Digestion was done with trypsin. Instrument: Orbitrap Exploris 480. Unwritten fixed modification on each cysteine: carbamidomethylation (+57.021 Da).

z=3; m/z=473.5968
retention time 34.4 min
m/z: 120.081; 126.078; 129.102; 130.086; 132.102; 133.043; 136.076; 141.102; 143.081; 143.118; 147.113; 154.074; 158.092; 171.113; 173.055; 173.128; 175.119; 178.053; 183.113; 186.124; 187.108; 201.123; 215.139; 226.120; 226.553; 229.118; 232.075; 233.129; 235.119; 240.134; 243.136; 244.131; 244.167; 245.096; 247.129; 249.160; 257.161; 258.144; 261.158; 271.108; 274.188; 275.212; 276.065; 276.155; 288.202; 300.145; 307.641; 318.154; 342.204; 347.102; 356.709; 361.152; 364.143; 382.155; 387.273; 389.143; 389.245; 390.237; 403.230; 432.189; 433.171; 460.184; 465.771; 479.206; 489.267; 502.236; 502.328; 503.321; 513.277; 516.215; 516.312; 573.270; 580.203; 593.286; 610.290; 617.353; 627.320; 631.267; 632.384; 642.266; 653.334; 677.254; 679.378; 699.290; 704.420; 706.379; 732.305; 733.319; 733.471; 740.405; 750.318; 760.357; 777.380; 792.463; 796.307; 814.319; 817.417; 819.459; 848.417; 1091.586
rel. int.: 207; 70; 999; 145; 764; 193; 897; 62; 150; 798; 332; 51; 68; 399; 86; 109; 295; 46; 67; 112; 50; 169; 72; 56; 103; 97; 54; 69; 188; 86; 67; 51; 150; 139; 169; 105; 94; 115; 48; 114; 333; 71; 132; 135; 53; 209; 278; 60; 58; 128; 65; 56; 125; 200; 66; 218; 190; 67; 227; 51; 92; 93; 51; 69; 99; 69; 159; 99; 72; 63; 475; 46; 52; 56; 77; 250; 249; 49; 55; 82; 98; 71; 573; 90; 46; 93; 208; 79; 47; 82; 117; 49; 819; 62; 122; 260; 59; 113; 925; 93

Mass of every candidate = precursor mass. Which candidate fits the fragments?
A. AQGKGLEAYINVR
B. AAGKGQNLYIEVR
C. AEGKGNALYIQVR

B, namely AAGKGQNLYIEVR.

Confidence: firm
Peak annotations:
  136.076 imm Y
  143.081 b2
  158.092 y1-NH3
  175.119 y1
  257.161 y2-NH3
  274.188 y2
  342.204 int(IEV)
  390.237 int(LYI)
  403.230 y3
  513.277 b6
  516.312 y4
  610.290 b7-NH3
  627.320 b7
  679.378 y5
  740.405 b8
  792.463 y6
  1091.586 y9